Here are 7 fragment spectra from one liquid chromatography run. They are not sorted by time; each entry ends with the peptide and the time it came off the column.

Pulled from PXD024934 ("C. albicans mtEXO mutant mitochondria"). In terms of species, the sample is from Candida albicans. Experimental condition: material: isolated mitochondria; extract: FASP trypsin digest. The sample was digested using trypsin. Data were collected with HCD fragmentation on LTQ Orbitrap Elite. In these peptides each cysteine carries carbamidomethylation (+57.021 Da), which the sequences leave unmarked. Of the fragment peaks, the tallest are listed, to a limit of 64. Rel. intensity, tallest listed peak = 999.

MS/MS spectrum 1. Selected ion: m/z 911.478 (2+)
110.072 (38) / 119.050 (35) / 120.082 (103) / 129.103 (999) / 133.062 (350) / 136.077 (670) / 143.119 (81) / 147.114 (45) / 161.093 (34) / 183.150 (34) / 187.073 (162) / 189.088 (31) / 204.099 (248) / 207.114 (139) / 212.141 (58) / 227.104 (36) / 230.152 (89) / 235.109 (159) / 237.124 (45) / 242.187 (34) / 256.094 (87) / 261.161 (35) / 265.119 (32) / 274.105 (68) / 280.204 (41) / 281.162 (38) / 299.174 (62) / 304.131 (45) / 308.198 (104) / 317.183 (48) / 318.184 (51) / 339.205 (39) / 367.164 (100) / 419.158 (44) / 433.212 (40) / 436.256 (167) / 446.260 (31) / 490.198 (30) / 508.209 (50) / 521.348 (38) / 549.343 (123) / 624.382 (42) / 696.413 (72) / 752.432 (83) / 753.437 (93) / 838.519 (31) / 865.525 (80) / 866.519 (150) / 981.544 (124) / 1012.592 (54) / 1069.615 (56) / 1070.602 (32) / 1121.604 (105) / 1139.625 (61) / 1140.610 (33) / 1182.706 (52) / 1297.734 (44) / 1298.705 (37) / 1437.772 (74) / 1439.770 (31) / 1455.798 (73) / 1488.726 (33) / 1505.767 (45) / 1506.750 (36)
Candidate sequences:
#1 STKPPIQLFGIDGTYAN: 99%
Peak identities:
110.072 (38) (?) / 119.050 (35) (?) / 120.082 (103) (imm(F)) / 129.103 (999) (?) / 133.062 (350) (y1) / 136.077 (670) (imm(Y)) / 143.119 (81) (?) / 147.114 (45) (?) / 161.093 (34) (a2) / 183.150 (34) (?) / 187.073 (162) (y2-NH3) / 189.088 (31) (b2) / 204.099 (248) (y2) / 207.114 (139) (internal YA-CO) / 212.141 (58) (internal TK-H2O) / 227.104 (36) (?) / 230.152 (89) (internal TK) / 235.109 (159) (internal YA) / 237.124 (45) (internal TY-CO) / 242.187 (34) (?) / 256.094 (87) (internal DGT-H2O) / 261.161 (35) (internal LF) / 265.119 (32) (internal TY) / 274.105 (68) (internal DGT) / 280.204 (41) (?) / 281.162 (38) (?) / 299.174 (62) (b3-H2O) / 304.131 (45) (?) / 308.198 (104) (internal PPI) / 317.183 (48) (b3) / 318.184 (51) (internal LFG) / 339.205 (39) (internal PIQ) / 367.164 (100) (y3) / 419.158 (44) (?) / 433.212 (40) (internal FGID) / 436.256 (167) (internal PPIQ) / 446.260 (31) (?) / 490.198 (30) (?) / 508.209 (50) (y5-NH3) / 521.348 (38) (?) / 549.343 (123) (internal PPIQL) / 624.382 (42) (b6) / 696.413 (72) (internal PPIQLF) / 752.432 (83) (b7) / 753.437 (93) (?) / 838.519 (31) (?) / 865.525 (80) (b8) / 866.519 (150) (?) / 981.544 (124) (?) / 1012.592 (54) (b9) / 1069.615 (56) (b10) / 1070.602 (32) (?) / 1121.604 (105) (?) / 1139.625 (61) (?) / 1140.610 (33) (?) / 1182.706 (52) (b11) / 1297.734 (44) (b12) / 1298.705 (37) (?) / 1437.772 (74) (b14-H2O) / 1439.770 (31) (?) / 1455.798 (73) (b14) / 1488.726 (33) (y14-NH3) / 1505.767 (45) (y14) / 1506.750 (36) (?)
Eluted at 117.1 min

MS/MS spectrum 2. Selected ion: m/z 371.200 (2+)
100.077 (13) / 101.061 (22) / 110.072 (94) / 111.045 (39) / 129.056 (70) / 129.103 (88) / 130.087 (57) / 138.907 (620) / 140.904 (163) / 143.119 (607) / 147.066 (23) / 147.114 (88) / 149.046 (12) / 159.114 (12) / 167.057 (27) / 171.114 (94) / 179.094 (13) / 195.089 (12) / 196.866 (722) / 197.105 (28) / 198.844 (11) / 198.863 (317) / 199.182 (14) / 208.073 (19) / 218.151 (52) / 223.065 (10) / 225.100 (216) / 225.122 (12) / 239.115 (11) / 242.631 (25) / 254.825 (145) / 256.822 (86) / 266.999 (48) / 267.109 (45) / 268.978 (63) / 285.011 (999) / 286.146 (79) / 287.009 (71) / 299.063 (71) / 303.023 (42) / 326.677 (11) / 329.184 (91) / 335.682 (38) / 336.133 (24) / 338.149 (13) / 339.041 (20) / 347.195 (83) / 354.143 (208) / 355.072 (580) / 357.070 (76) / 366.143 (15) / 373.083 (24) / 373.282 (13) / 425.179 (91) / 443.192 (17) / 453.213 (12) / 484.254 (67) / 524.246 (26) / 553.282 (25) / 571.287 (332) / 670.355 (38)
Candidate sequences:
#1 AVSHEAK: 99%
Peak identities:
100.077 (13) (?) / 101.061 (22) (?) / 110.072 (94) (imm(H)) / 111.045 (39) (?) / 129.056 (70) (?) / 129.103 (88) (y1-H2O) / 130.087 (57) (y1-NH3) / 138.907 (620) (?) / 140.904 (163) (?) / 143.119 (607) (a2) / 147.066 (23) (?) / 147.114 (88) (y1) / 149.046 (12) (?) / 159.114 (12) (?) / 167.057 (27) (?) / 171.114 (94) (b2) / 179.094 (13) (?) / 195.089 (12) (?) / 196.866 (722) (?) / 197.105 (28) (?) / 198.844 (11) (?) / 198.863 (317) (?) / 199.182 (14) (?) / 208.073 (19) (?) / 218.151 (52) (y2) / 223.065 (10) (?) / 225.100 (216) (?) / 225.122 (12) (?) / 239.115 (11) (?) / 242.631 (25) (y4^2) / 254.825 (145) (?) / 256.822 (86) (?) / 266.999 (48) (?) / 267.109 (45) (?) / 268.978 (63) (?) / 285.011 (999) (?) / 286.146 (79) (y5^2) / 287.009 (71) (?) / 299.063 (71) (?) / 303.023 (42) (?) / 326.677 (11) (y6-H2O^2) / 329.184 (91) (y3-H2O) / 335.682 (38) (y6^2) / 336.133 (24) (internal SHE-H2O) / 338.149 (13) (internal HEA) / 339.041 (20) (?) / 347.195 (83) (y3) / 354.143 (208) (internal SHE) / 355.072 (580) (?) / 357.070 (76) (?) / 366.143 (15) (?) / 373.083 (24) (?) / 373.282 (13) (?) / 425.179 (91) (internal SHEA) / 443.192 (17) (?) / 453.213 (12) (internal VSHE) / 484.254 (67) (y4) / 524.246 (26) (b5) / 553.282 (25) (y5-H2O) / 571.287 (332) (y5) / 670.355 (38) (y6)
Eluted at 19.2 min

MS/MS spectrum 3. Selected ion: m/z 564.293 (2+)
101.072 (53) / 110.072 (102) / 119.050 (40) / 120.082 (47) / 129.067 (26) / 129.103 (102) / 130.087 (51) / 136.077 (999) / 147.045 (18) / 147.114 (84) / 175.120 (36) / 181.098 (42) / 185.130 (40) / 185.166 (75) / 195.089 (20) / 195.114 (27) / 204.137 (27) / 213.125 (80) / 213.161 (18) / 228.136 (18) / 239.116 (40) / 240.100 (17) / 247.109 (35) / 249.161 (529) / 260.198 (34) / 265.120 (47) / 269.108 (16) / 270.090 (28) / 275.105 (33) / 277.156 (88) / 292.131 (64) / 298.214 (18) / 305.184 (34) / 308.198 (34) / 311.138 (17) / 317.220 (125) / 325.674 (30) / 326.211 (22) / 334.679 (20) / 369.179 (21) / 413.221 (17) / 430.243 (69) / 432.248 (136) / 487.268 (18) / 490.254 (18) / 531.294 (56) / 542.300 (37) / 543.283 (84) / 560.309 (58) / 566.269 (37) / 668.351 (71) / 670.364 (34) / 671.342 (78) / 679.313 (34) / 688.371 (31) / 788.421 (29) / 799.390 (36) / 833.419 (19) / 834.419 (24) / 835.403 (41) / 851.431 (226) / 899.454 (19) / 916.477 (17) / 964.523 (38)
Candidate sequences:
#1 YIYQQN[+0.9840]GIK: 99%
Peak identities:
101.072 (53) (imm(Q)) / 110.072 (102) (?) / 119.050 (40) (?) / 120.082 (47) (?) / 129.067 (26) (?) / 129.103 (102) (y1-H2O) / 130.087 (51) (y1-NH3) / 136.077 (999) (imm(Y)) / 147.045 (18) (?) / 147.114 (84) (y1) / 175.120 (36) (?) / 181.098 (42) (?) / 185.130 (40) (?) / 185.166 (75) (?) / 195.089 (20) (?) / 195.114 (27) (?) / 204.137 (27) (?) / 213.125 (80) (?) / 213.161 (18) (?) / 228.136 (18) (?) / 239.116 (40) (?) / 240.100 (17) (?) / 247.109 (35) (?) / 249.161 (529) (a2) / 260.198 (34) (y2) / 265.120 (47) (?) / 269.108 (16) (?) / 270.090 (28) (?) / 275.105 (33) (?) / 277.156 (88) (b2) / 292.131 (64) (internal YQ) / 298.214 (18) (?) / 305.184 (34) (?) / 308.198 (34) (?) / 311.138 (17) (?) / 317.220 (125) (y3) / 325.674 (30) (?) / 326.211 (22) (?) / 334.679 (20) (?) / 369.179 (21) (?) / 413.221 (17) (?) / 430.243 (69) (?) / 432.248 (136) (y4) / 487.268 (18) (?) / 490.254 (18) (?) / 531.294 (56) (?) / 542.300 (37) (?) / 543.283 (84) (y5-NH3) / 560.309 (58) (y5) / 566.269 (37) (?) / 668.351 (71) (?) / 670.364 (34) (?) / 671.342 (78) (y6-NH3) / 679.313 (34) (b5-NH3) / 688.371 (31) (y6) / 788.421 (29) (?) / 799.390 (36) (?) / 833.419 (19) (?) / 834.419 (24) (?) / 835.403 (41) (?) / 851.431 (226) (y7) / 899.454 (19) (?) / 916.477 (17) (?) / 964.523 (38) (y8)
Eluted at 47.7 min

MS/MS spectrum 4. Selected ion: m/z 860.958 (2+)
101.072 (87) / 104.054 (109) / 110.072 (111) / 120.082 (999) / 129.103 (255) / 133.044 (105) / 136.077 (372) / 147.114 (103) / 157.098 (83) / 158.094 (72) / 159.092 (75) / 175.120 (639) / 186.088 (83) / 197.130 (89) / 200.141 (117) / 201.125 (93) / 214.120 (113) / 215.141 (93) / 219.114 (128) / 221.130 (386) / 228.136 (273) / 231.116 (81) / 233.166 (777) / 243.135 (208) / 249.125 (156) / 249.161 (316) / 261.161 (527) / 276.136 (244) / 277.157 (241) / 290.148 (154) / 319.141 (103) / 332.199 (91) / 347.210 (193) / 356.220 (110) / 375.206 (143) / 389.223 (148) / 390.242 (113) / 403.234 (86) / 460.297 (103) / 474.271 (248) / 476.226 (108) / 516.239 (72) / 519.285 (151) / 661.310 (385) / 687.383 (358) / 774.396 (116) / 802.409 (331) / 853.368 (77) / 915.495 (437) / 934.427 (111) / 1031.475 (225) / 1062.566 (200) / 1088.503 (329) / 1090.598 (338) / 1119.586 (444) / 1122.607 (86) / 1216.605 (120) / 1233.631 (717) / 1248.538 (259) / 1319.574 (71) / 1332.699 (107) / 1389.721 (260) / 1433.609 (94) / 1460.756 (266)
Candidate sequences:
#1 IFAGVNGFLDNVALDR: 99%
Peak identities:
101.072 (87) (?) / 104.054 (109) (?) / 110.072 (111) (?) / 120.082 (999) (imm(F)) / 129.103 (255) (internal GV-CO) / 133.044 (105) (?) / 136.077 (372) (?) / 147.114 (103) (?) / 157.098 (83) (internal GV) / 158.094 (72) (y1-NH3) / 159.092 (75) (?) / 175.120 (639) (y1) / 186.088 (83) (?) / 197.130 (89) (?) / 200.141 (117) (?) / 201.125 (93) (?) / 214.120 (113) (internal VN) / 215.141 (93) (?) / 219.114 (128) (internal FA) / 221.130 (386) (?) / 228.136 (273) (internal AGV) / 231.116 (81) (?) / 233.166 (777) (a2) / 243.135 (208) (?) / 249.125 (156) (?) / 249.161 (316) (?) / 261.161 (527) (b2) / 276.136 (244) (internal FAG) / 277.157 (241) (?) / 290.148 (154) (y2) / 319.141 (103) (internal NGF) / 332.199 (91) (b3) / 347.210 (193) (?) / 356.220 (110) (?) / 375.206 (143) (internal FAGV) / 389.223 (148) (b4) / 390.242 (113) (?) / 403.234 (86) (y3) / 460.297 (103) (?) / 474.271 (248) (y4) / 476.226 (108) (?) / 516.239 (72) (?) / 519.285 (151) (?) / 661.310 (385) (?) / 687.383 (358) (y6) / 774.396 (116) (?) / 802.409 (331) (y7) / 853.368 (77) (?) / 915.495 (437) (y8) / 934.427 (111) (?) / 1031.475 (225) (?) / 1062.566 (200) (y9) / 1088.503 (329) (?) / 1090.598 (338) (?) / 1119.586 (444) (y10) / 1122.607 (86) (?) / 1216.605 (120) (y11-NH3) / 1233.631 (717) (y11) / 1248.538 (259) (?) / 1319.574 (71) (?) / 1332.699 (107) (y12) / 1389.721 (260) (y13) / 1433.609 (94) (?) / 1460.756 (266) (y14)
Eluted at 138.5 min

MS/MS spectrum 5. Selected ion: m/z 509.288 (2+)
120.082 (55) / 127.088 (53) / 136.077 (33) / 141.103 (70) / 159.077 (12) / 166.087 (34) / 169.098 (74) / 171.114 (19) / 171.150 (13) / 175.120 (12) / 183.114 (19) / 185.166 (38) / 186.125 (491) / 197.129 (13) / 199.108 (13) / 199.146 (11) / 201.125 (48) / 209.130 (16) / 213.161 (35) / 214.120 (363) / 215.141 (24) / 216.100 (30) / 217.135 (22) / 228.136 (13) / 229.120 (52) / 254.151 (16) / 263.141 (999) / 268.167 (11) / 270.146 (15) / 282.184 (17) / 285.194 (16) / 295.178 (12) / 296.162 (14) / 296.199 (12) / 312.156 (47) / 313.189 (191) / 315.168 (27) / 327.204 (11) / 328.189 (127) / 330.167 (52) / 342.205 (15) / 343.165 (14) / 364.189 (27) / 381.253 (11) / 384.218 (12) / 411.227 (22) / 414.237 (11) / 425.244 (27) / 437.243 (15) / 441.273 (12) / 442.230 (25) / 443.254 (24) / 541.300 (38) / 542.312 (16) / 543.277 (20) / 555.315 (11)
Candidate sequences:
#1 NVVLDLTPF: 98%
Peak identities:
120.082 (55) (imm(F)) / 127.088 (53) (?) / 136.077 (33) (?) / 141.103 (70) (?) / 159.077 (12) (?) / 166.087 (34) (y1) / 169.098 (74) (?) / 171.114 (19) (internal TP-CO) / 171.150 (13) (internal VV-CO) / 175.120 (12) (?) / 183.114 (19) (?) / 185.166 (38) (internal VL-CO) / 186.125 (491) (a2) / 197.129 (13) (internal LT-H2O) / 199.108 (13) (internal TP) / 199.146 (11) (internal VV) / 201.125 (48) (internal LD-CO) / 209.130 (16) (?) / 213.161 (35) (internal VL) / 214.120 (363) (b2) / 215.141 (24) (internal LT) / 216.100 (30) (?) / 217.135 (22) (?) / 228.136 (13) (?) / 229.120 (52) (internal LD) / 254.151 (16) (?) / 263.141 (999) (y2) / 268.167 (11) (?) / 270.146 (15) (?) / 282.184 (17) (?) / 285.194 (16) (a3) / 295.178 (12) (b3-H2O) / 296.162 (14) (b3-NH3) / 296.199 (12) (?) / 312.156 (47) (internal DLT-H2O) / 313.189 (191) (b3) / 315.168 (27) (?) / 327.204 (11) (?) / 328.189 (127) (internal VLD) / 330.167 (52) (internal DLT) / 342.205 (15) (internal LDL) / 343.165 (14) (?) / 364.189 (27) (y3) / 381.253 (11) (?) / 384.218 (12) (?) / 411.227 (22) (?) / 414.237 (11) (?) / 425.244 (27) (?) / 437.243 (15) (?) / 441.273 (12) (internal VLDL) / 442.230 (25) (?) / 443.254 (24) (internal LDLT) / 541.300 (38) (b5) / 542.312 (16) (?) / 543.277 (20) (?) / 555.315 (11) (?)
Eluted at 148.6 min

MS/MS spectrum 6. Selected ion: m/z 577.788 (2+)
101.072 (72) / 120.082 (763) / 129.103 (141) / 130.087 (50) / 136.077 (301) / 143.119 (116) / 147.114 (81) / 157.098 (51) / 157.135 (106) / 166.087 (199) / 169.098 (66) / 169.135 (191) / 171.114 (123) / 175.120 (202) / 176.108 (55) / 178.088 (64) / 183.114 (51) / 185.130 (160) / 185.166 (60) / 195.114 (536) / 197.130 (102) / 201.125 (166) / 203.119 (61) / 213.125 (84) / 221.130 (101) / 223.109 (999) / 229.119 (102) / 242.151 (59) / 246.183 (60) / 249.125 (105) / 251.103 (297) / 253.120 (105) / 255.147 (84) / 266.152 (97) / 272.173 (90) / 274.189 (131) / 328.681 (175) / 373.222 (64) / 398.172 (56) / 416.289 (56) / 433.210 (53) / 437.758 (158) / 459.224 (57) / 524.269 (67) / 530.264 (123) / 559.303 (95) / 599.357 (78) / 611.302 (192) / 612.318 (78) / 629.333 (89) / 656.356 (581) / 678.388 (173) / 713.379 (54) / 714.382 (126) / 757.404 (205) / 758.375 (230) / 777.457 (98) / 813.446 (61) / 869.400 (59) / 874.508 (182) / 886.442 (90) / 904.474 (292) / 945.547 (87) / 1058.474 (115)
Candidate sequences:
#1 SYFTPWTPR: 99%
Peak identities:
101.072 (72) (?) / 120.082 (763) (imm(F)) / 129.103 (141) (?) / 130.087 (50) (?) / 136.077 (301) (imm(Y)) / 143.119 (116) (?) / 147.114 (81) (?) / 157.098 (51) (?) / 157.135 (106) (?) / 166.087 (199) (?) / 169.098 (66) (?) / 169.135 (191) (?) / 171.114 (123) (?) / 175.120 (202) (y1) / 176.108 (55) (?) / 178.088 (64) (?) / 183.114 (51) (?) / 185.130 (160) (?) / 185.166 (60) (?) / 195.114 (536) (?) / 197.130 (102) (?) / 201.125 (166) (?) / 203.119 (61) (?) / 213.125 (84) (?) / 221.130 (101) (internal FT-CO) / 223.109 (999) (a2) / 229.119 (102) (?) / 242.151 (59) (?) / 246.183 (60) (?) / 249.125 (105) (internal FT) / 251.103 (297) (b2) / 253.120 (105) (?) / 255.147 (84) (y2-NH3) / 266.152 (97) (?) / 272.173 (90) (y2) / 274.189 (131) (?) / 328.681 (175) (y5^2) / 373.222 (64) (y3) / 398.172 (56) (b3) / 416.289 (56) (?) / 433.210 (53) (?) / 437.758 (158) (?) / 459.224 (57) (?) / 524.269 (67) (?) / 530.264 (123) (?) / 559.303 (95) (y4) / 599.357 (78) (?) / 611.302 (192) (?) / 612.318 (78) (?) / 629.333 (89) (?) / 656.356 (581) (y5) / 678.388 (173) (?) / 713.379 (54) (?) / 714.382 (126) (?) / 757.404 (205) (y6) / 758.375 (230) (?) / 777.457 (98) (?) / 813.446 (61) (?) / 869.400 (59) (?) / 874.508 (182) (?) / 886.442 (90) (?) / 904.474 (292) (y7) / 945.547 (87) (?) / 1058.474 (115) (?)
Eluted at 92.7 min

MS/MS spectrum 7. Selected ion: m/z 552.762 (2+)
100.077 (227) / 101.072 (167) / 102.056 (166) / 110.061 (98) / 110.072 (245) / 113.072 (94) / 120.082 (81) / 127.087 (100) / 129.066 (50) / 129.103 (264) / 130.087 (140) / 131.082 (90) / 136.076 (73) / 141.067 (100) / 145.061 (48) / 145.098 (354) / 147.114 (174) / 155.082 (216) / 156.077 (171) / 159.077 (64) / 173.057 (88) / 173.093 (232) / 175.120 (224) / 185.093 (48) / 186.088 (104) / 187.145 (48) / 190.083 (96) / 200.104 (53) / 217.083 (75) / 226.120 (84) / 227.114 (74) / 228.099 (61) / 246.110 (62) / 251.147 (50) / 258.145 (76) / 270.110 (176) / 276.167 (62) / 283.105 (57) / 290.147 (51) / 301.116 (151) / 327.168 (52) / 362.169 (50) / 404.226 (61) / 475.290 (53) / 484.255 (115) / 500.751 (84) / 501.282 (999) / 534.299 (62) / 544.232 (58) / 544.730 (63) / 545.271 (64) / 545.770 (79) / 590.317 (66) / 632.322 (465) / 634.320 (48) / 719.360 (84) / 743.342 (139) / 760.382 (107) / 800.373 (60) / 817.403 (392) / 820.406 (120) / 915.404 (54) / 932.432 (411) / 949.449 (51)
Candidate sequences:
#1 ATDGQMPQTR: 99%
Peak identities:
100.077 (227) (?) / 101.072 (167) (imm(Q)) / 102.056 (166) (?) / 110.061 (98) (?) / 110.072 (245) (?) / 113.072 (94) (?) / 120.082 (81) (?) / 127.087 (100) (?) / 129.066 (50) (?) / 129.103 (264) (?) / 130.087 (140) (?) / 131.082 (90) (?) / 136.076 (73) (?) / 141.067 (100) (?) / 145.061 (48) (internal DG-CO) / 145.098 (354) (a2) / 147.114 (174) (?) / 155.082 (216) (b2-H2O) / 156.077 (171) (?) / 159.077 (64) (?) / 173.057 (88) (internal DG) / 173.093 (232) (b2) / 175.120 (224) (y1) / 185.093 (48) (?) / 186.088 (104) (internal GQ) / 187.145 (48) (?) / 190.083 (96) (?) / 200.104 (53) (?) / 217.083 (75) (internal TD) / 226.120 (84) (internal PQ) / 227.114 (74) (?) / 228.099 (61) (?) / 246.110 (62) (?) / 251.147 (50) (?) / 258.145 (76) (?) / 270.110 (176) (b3-H2O) / 276.167 (62) (y2) / 283.105 (57) (?) / 290.147 (51) (?) / 301.116 (151) (internal DGQ) / 327.168 (52) (internal PQT) / 362.169 (50) (?) / 404.226 (61) (y3) / 475.290 (53) (?) / 484.255 (115) (y4-NH3) / 500.751 (84) (?) / 501.282 (999) (y4) / 534.299 (62) (?) / 544.232 (58) (?) / 544.730 (63) (?) / 545.271 (64) (?) / 545.770 (79) (?) / 590.317 (66) (?) / 632.322 (465) (y5) / 634.320 (48) (?) / 719.360 (84) (?) / 743.342 (139) (?) / 760.382 (107) (y6) / 800.373 (60) (y7-NH3) / 817.403 (392) (y7) / 820.406 (120) (?) / 915.404 (54) (y8-NH3) / 932.432 (411) (y8) / 949.449 (51) (?)
Eluted at 22.6 min